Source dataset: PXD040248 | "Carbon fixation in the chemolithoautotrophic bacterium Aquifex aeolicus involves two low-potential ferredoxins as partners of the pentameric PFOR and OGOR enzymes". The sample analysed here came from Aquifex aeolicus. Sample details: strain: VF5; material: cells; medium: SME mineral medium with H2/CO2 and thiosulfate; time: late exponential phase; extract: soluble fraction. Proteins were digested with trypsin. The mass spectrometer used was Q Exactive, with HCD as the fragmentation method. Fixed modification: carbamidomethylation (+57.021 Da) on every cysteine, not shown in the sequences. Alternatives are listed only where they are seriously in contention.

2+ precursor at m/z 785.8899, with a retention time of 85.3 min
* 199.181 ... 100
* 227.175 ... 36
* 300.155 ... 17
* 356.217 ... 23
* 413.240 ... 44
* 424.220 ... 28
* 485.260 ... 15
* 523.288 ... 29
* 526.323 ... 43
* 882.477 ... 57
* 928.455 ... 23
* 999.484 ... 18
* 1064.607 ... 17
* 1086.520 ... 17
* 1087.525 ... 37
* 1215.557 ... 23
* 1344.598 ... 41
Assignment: LIEESAQNYVNYK (prob. 99%)
Modifications: none | Molecular formula: C70H107N17O24 | Calculated monoisotopic mass: 1569.7675 Da | Error: -1.4 ppm | Protein's organism: Aquifex aeolicus
Fragment assignments:
a2	199.181
b2	227.175
b3	356.217
y3	424.220
b4	485.260
y4	523.288
y7	928.455
y8	999.484
y9	1086.520
y10	1215.557
y11	1344.598